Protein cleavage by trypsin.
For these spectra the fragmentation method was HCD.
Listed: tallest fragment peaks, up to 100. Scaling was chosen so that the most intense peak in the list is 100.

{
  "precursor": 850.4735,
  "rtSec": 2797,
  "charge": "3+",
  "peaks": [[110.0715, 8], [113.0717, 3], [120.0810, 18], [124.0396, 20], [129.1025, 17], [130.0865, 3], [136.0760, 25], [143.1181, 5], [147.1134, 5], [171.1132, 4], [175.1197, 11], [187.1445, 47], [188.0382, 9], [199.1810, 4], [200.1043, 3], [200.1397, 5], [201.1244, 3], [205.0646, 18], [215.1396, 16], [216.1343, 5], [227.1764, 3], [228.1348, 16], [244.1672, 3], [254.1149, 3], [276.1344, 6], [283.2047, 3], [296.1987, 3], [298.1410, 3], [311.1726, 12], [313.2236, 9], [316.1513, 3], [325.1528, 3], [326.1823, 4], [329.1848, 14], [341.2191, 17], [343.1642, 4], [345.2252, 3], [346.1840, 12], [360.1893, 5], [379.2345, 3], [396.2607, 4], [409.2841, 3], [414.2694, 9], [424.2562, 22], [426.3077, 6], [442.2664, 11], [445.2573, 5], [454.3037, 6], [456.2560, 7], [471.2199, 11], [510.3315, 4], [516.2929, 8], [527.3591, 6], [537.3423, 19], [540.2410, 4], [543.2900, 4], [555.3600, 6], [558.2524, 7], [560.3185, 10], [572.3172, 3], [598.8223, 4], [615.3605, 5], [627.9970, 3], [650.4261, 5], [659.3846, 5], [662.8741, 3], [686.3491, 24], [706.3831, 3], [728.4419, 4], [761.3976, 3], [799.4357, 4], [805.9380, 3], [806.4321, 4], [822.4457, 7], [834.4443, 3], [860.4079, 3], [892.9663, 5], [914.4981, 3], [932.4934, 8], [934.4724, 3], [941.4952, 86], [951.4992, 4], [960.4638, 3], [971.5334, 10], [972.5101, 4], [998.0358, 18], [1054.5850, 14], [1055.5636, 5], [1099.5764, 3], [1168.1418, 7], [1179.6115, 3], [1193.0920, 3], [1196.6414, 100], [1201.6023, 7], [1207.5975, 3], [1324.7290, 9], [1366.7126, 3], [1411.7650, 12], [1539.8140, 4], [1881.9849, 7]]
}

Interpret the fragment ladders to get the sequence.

At charge 3+, a precursor m/z of 850.4735 gives a neutral mass of 2548.399 Da.

y series, C-terminal residue first, counted from water plus a proton (19.018):
y1 175.1197: +156.1019 = R
y? 346.1840: +171.0643 = a gap that could be G + N
y? 445.2573: +99.0733 = V
y? 516.2929: +71.0356 = A
y? 615.3605: +99.0676 = V
y? 728.4419: +113.0814 = L/I
y? 914.4981: +186.0562 = a gap that could be A + D, or E + G
y? 971.5334: +57.0353 = G
y? 1099.5764: +128.0430 = Q
y? 1196.6414: +97.0650 = P
y? 1324.7290: +128.0876 = K
y? 1411.7650: +87.0360 = S
y? 1539.8140: +128.0490 = Q
y? 1881.9849: +342.1709 = a gap that could be R + W
Step from the final y ion to the whole peptide (MH+): 667.42 = unidentified residues

Stepping through the b ions from the N-terminus, beginning from a proton (1.007):
b2 215.1396: +214.1323 = a gap that could be L/I + T
b? 329.1848: +114.0452 = a gap consistent with N, or G + G
b? 442.2664: +113.0816 = L/I
b? 555.3600: +113.0936 = L/I

Across the two ladders, b 555.3600 to the complement of y 1881.9849: 113.07 = L/I

Reading, N- to C-terminus: [gap 214.1323][gap 114.0452]LLL[gap 342.1709]QSKPQG[gap 186.0562]LVAV[gap 171.0643]R (unresolved stretches are given as masses). Read L as L or I.

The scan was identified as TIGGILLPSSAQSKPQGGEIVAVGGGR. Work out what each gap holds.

214.1323: TI, 214.132 by calculation
114.0452: GG, 114.043 by calculation
342.1709: PSSA, 342.154 by calculation
186.0562: GE, 186.064 by calculation
171.0643: GGG, 171.064 by calculation
Whole peptide: calculated 2548.397 Da, measured 2548.399.

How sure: 0.99
Peak annotations:
143.1181  int IG-CO
171.1132  int IG
175.1197  y1
187.1445  a2
199.1810  int IL-CO
200.1043  int AQ
215.1396  b2
216.1343  int SK
227.1764  int IL
228.1348  int IGG
244.1672  a3
311.1726  b4-H2O
329.1848  b4
341.2191  int IGGI
343.1642  int PSSA
346.1840  y4
414.2694  a5
424.2562  b5-H2O
442.2664  b5
445.2573  y5
471.2199  int PSSAQ
516.2929  y6
527.3591  a6
537.3423  b6-H2O
555.3600  b6
558.2524  int PSSAQS
598.8223  y13^2
615.3605  y7
650.4261  b7-H2O
662.8741  y14^2
706.3831  y15^2
728.4419  y8
805.9380  y17^2
892.9663  y19^2
914.4981  y10
932.4934  y20-H2O^2
941.4952  y20^2
971.5334  y11
998.0358  y21^2
1054.5850  y22^2
1099.5764  y12
1168.1418  y25^2
1179.6115  y13-NH3
1196.6414  y13
1324.7290  y14
1411.7650  y15
1539.8140  y16
1881.9849  y20